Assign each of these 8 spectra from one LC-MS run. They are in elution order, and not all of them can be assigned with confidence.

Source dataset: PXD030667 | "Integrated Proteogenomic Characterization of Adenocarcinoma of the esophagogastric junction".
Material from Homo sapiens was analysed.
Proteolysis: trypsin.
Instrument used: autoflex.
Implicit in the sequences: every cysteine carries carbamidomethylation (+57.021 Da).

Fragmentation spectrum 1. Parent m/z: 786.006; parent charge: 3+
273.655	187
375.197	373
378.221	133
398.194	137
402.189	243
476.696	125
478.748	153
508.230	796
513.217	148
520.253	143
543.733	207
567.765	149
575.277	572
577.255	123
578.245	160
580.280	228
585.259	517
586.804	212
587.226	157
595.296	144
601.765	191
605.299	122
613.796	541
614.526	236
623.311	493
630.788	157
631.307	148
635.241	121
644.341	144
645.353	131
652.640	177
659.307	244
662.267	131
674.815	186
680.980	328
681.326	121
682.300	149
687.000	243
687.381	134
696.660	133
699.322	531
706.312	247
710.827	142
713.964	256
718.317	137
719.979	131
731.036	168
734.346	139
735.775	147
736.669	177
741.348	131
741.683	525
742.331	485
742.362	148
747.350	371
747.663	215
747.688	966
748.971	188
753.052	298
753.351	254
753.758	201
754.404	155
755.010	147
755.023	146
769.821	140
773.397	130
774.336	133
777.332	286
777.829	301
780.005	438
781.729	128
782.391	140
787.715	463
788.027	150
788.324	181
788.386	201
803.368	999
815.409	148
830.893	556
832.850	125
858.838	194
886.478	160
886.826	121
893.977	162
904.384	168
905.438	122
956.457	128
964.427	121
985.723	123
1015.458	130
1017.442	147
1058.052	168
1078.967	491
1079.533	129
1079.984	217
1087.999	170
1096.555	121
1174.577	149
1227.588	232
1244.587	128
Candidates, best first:
#1 QAPPHIELSNSS(ph)PDPMAEAER - 80%
#2 QAPPHIELS(ph)NSSPDPMAEAER - 10%
#3 QAPPHIELSNS(ph)SPDPMAEAER - 5%
Ions assigned for the leading candidate:
m/z 375.197: y3
m/z 402.189: y7^2+
m/z 478.748: b9-NH3^2+
m/z 508.230: y9^2+
m/z 575.277: y5
m/z 635.241: y11^2+
m/z 644.341: b6
m/z 687.381: internal-PPHIEL
m/z 706.312: y6
m/z 710.827: b13-H2O^2+
m/z 735.775: y13^2+
m/z 753.351: precursor-H3PO4^3+
m/z 773.397: b7
m/z 777.332: b14^2+
m/z 777.829: b14^2+ M+1
m/z 780.005: precursor-H2O^3+
m/z 803.368: y7
m/z 886.478: b8
m/z 904.384: y16-H2O^2+
m/z 1015.458: y9
m/z 1078.967: y19^2+
m/z 1174.577: b11

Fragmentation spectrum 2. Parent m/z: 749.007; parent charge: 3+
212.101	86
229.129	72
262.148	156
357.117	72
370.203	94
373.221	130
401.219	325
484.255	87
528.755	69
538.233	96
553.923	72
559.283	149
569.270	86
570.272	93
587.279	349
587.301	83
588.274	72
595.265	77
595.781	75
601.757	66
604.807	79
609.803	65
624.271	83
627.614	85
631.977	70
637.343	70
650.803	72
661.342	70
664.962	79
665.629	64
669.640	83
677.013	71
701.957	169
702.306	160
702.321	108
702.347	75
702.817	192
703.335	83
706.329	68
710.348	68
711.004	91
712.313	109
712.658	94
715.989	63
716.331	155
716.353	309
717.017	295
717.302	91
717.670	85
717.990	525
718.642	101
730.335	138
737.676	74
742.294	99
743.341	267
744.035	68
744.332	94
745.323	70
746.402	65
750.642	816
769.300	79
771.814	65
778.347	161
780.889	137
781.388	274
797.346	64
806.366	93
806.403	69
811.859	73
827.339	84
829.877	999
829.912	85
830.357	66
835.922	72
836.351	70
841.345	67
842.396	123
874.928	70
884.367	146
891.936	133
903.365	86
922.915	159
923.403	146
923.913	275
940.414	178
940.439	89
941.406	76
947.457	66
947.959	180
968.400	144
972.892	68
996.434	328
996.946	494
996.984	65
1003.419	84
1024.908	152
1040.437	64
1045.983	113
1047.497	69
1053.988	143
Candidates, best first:
#1 GPVFGEPSAPPHTSGVS(ph)LGESR - 55%
#2 GPVFGEPSAPPHTS(ph)GVSLGESR - 25%
#3 GPVFGEPSAPPHT(ph)SGVSLGESR - 5%
Ions assigned for the leading candidate:
m/z 262.148: y2
m/z 373.221: a4
m/z 401.219: b4
m/z 559.283: a6
m/z 569.270: b6-H2O
m/z 587.279: b6
m/z 604.807: y12-H3PO4^2+
m/z 702.321: y13^2+
m/z 716.353: precursor-H3PO4^3+
m/z 743.341: precursor-NH3^3+
m/z 780.889: y16-H3PO4^2+
m/z 829.877: y16^2+
m/z 842.396: b9
m/z 922.915: y18^2+
m/z 947.457: y19-H3PO4^2+
m/z 996.434: y19^2+
m/z 996.984: y20-H3PO4^2+
m/z 1045.983: y20^2+

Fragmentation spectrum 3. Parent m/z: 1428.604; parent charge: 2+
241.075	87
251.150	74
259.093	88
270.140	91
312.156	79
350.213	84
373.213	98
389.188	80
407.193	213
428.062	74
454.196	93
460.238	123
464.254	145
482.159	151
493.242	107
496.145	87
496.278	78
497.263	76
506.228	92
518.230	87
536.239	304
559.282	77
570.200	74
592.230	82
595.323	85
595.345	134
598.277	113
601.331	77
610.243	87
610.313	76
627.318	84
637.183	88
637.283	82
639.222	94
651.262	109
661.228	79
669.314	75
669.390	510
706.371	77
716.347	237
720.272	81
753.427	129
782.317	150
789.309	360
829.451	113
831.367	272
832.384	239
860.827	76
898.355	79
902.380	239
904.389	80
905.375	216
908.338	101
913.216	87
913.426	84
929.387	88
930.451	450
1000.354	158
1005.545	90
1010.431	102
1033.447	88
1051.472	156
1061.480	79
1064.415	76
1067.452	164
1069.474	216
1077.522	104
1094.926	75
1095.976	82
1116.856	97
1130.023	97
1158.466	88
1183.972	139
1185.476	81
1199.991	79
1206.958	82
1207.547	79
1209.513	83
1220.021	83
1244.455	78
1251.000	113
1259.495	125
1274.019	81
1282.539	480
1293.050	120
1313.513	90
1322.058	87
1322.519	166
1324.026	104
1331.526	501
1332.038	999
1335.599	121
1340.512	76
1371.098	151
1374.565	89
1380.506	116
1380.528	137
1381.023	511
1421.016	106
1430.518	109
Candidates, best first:
#1 TASISSS(ph)PSEGTPTVGSYGCT(ph)PQSLPK - 35%
#2 TASISSSPSEGT(ph)PTVGSYGCT(ph)PQSLPK - 20%
#3 TASISS(ph)SPSEGTPTVGSYGCT(ph)PQSLPK - 10%
#4 TASISSSPS(ph)EGTPTVGSYGCT(ph)PQSLPK - 10%
Ions assigned for the leading candidate:
m/z 373.213: b4
m/z 460.238: b5
m/z 669.390: y6
m/z 832.384: y7-H2O
m/z 898.355: b9
m/z 1010.431: y8
m/z 1067.452: y9
m/z 1185.476: b12
m/z 1282.539: b13
m/z 1374.565: y12

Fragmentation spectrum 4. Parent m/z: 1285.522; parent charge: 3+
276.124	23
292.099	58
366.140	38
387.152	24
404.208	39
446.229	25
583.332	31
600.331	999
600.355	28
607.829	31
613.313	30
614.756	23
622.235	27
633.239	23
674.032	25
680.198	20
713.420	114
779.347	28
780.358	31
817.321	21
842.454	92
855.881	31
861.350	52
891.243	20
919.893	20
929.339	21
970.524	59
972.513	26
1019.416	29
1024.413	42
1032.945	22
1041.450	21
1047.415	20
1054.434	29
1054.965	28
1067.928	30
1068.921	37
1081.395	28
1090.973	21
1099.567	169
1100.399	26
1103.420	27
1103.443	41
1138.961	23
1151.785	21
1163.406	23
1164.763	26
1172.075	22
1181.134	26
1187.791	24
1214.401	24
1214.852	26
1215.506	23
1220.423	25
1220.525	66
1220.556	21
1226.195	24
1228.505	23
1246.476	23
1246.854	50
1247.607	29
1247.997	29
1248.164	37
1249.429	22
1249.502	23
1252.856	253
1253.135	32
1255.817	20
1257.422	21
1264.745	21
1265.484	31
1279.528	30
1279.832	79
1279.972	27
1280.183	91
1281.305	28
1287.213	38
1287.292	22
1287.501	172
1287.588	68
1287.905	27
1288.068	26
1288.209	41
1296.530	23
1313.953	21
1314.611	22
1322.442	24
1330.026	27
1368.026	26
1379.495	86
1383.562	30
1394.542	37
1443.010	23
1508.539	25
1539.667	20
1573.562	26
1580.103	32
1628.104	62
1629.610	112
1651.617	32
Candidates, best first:
#1 NGFPHPEPDCNPSEAAS(ph)EESNS(ph)EIEQEIPVEQK - 30%
#2 NGFPHPEPDCNPSEAAS(ph)EES(ph)NSEIEQEIPVEQK - 25%
#3 NGFPHPEPDCNPSEAASEES(ph)NS(ph)EIEQEIPVEQK - 15%
#4 NGFPHPEPDCNPS(ph)EAASEESNS(ph)EIEQEIPVEQK - 5%
Ions assigned for the leading candidate:
m/z 387.152: internal-EQE
m/z 404.208: y3
m/z 600.331: y5
m/z 713.420: y6
m/z 779.347: b7
m/z 842.454: y7
m/z 919.893: y15^2+
m/z 970.524: y8
m/z 1024.413: b19-H3PO4^2+
m/z 1067.928: y17^2+
m/z 1099.567: y9
m/z 1103.443: y18^2+
m/z 1138.961: y19^2+
m/z 1252.856: precursor-H3PO4^3+
m/z 1257.422: b22^2+
m/z 1265.484: b11
m/z 1279.528: precursor-H2O^3+
m/z 1279.832: precursor-NH3^3+
m/z 1383.562: y24-H3PO4^2+
m/z 1443.010: b25^2+
m/z 1628.104: b28^2+

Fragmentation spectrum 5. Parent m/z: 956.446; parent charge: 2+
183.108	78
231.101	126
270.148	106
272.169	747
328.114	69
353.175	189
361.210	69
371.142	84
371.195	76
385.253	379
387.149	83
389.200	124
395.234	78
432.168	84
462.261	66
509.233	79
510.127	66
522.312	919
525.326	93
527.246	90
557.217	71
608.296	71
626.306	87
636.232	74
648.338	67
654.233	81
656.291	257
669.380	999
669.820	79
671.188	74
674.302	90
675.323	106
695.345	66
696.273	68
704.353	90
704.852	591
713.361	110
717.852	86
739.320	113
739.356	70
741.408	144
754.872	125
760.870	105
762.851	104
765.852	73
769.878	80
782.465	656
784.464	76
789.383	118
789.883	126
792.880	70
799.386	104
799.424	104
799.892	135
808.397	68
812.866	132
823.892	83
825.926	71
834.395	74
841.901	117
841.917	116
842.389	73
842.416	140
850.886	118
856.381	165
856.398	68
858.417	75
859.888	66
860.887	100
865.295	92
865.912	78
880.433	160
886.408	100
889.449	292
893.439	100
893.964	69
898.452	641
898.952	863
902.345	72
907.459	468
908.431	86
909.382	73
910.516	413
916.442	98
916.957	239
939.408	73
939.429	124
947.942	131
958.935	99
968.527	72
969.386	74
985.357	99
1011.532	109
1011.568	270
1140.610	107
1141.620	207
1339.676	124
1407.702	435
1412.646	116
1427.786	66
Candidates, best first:
#1 LSSTSS(ph)EETQLFHIPR - 60%
#2 LSSTS(ph)SEETQLFHIPR - 40%
Ions assigned for the leading candidate:
m/z 272.169: y2
m/z 385.253: y3
m/z 389.200: b4
m/z 522.312: y4
m/z 669.380: y5
m/z 713.361: y12-H3PO4^2+
m/z 782.465: y6
m/z 812.866: y13^2+
m/z 856.381: y14^2+
m/z 907.459: precursor-H3PO4^2+
m/z 910.516: y7
m/z 1011.568: y8
m/z 1140.610: y9

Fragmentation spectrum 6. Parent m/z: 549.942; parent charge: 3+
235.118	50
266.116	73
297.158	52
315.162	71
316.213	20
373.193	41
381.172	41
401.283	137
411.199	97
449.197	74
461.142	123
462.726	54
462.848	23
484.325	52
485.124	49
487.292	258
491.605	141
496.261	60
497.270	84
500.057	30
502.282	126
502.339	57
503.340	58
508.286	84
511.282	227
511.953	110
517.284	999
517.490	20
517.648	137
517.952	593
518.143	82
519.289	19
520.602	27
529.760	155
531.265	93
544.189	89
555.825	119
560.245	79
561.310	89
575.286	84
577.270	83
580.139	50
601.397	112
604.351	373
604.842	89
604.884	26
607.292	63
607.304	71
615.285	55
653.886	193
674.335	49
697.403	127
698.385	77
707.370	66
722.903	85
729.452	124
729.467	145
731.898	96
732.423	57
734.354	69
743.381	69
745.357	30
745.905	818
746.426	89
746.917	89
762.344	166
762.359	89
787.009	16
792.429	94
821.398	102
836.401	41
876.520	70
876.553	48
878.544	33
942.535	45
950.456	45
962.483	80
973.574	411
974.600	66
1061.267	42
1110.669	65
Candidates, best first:
#1 SS(ph)SVPHPFQVTLLR - 55%
#2 S(ph)SSVPHPFQVTLLR - 40%
Ions assigned for the leading candidate:
m/z 401.283: y3
m/z 411.199: b8-H3PO4^2+
m/z 484.325: y4-H2O
m/z 487.292: y8^2+
m/z 502.339: y4
m/z 517.284: precursor-H3PO4^3+
m/z 555.825: y9^2+
m/z 575.286: b11-H3PO4^2+
m/z 577.270: b6-H3PO4
m/z 601.397: y5
m/z 604.351: y10^2+
m/z 653.886: y11^2+
m/z 674.335: b7-H3PO4
m/z 697.403: y12^2+
m/z 729.467: y6
m/z 731.898: y13-H3PO4^2+
m/z 821.398: b8-H3PO4
m/z 876.520: y7
m/z 973.574: y8

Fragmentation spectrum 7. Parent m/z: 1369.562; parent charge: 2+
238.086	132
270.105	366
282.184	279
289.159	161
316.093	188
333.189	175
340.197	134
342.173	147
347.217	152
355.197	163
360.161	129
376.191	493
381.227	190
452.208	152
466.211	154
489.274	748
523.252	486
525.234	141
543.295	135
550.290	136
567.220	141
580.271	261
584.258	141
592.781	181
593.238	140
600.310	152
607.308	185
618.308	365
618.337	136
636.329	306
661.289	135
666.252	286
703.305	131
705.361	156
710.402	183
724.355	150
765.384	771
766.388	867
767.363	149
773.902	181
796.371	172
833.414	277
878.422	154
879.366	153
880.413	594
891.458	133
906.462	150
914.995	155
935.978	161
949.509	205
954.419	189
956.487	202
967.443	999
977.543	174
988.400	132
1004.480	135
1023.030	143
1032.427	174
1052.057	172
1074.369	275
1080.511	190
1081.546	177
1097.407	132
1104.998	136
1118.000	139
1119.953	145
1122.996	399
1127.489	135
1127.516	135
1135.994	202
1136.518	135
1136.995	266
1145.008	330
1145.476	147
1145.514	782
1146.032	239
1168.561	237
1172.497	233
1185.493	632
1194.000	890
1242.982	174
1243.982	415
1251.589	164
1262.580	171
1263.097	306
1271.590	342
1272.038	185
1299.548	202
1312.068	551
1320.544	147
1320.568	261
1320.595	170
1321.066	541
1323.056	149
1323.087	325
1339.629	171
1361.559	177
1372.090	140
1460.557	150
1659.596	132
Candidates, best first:
#1 GPVPGDLS(ph)QTSEDQS(ph)LSDFEISNR - 45%
#2 GPVPGDLSQTS(ph)EDQS(ph)LSDFEISNR - 25%
#3 GPVPGDLS(ph)QTS(ph)EDQSLSDFEISNR - 20%
#4 GPVPGDLSQT(ph)SEDQS(ph)LSDFEISNR - 10%
Ions assigned for the leading candidate:
m/z 270.105: internal-PGD
m/z 289.159: y2
m/z 333.189: b4-H2O
m/z 376.191: y3
m/z 489.274: y4
m/z 523.252: b6
m/z 600.310: y5-H2O
m/z 618.308: y5
m/z 636.329: b7
m/z 765.384: y6
m/z 833.414: b9-H3PO4
m/z 880.413: y7
m/z 967.443: y8
m/z 1032.427: b10
m/z 1080.511: y9
m/z 1145.476: y20-H3PO4^2+
m/z 1194.000: y21-H3PO4^2+
m/z 1242.982: y21^2+
m/z 1320.568: precursor-H3PO4^2+
m/z 1321.066: precursor-H3PO4^2+ M+1

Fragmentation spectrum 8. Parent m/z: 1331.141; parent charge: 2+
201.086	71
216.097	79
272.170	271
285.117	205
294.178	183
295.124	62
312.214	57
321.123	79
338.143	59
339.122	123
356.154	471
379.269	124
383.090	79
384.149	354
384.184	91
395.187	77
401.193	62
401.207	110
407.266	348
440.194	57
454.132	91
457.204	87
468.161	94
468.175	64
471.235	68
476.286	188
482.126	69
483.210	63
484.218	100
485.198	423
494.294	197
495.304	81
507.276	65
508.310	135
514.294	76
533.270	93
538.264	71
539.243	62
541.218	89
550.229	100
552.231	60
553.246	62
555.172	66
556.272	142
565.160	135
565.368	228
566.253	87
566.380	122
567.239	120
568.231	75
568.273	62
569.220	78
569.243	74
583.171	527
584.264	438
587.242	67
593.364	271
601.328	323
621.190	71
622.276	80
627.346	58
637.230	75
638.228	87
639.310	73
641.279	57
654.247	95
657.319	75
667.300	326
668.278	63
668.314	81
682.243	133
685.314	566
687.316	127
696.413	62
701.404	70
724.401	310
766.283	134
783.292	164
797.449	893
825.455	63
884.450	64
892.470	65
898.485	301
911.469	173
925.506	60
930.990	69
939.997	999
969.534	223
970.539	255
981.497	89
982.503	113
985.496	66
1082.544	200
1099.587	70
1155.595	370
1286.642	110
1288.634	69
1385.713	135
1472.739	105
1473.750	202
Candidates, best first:
#1 TNS(ph)AEVTPPVLSVMGEATPVSIEPR - 90%
#2 T(ph)NSAEVTPPVLSVMGEATPVSIEPR - 5%
Mods: phosphorylation on S3
Matched intensity: 57%
Backbone bonds with an ion: 17 of 24
Residues the ladder does not order: T1-N2, P8-L11, G15-E16, P19-V20, P24-R25
Ions assigned for the leading candidate:
m/z 201.086: internal-AE
m/z 216.097: b2
m/z 272.170: y2
m/z 285.117: b3-H3PO4
m/z 294.178: internal-PPV
m/z 356.154: b4-H3PO4
m/z 383.090: b3
m/z 384.184: y3-NH3
m/z 401.207: y3
m/z 407.266: internal-PPVL
m/z 454.132: b4
m/z 482.126: internal-NS(ph)AE
m/z 485.198: b5-H3PO4
m/z 494.294: internal-PPVLS
m/z 514.294: y4
m/z 565.160: b5-H2O
m/z 583.171: b5
m/z 584.264: b6-H3PO4
m/z 593.364: internal-PPVLSV
m/z 601.328: y5
m/z 654.247: a6
m/z 682.243: b6
m/z 685.314: b7-H3PO4
m/z 783.292: b7
m/z 797.449: y7
m/z 898.485: y8
m/z 930.990: y18-H2O^2+
m/z 939.997: y18^2+
m/z 969.534: y9
m/z 970.539: y9 M+1
m/z 1155.595: y11
m/z 1286.642: y12
m/z 1385.713: y13
m/z 1472.739: y14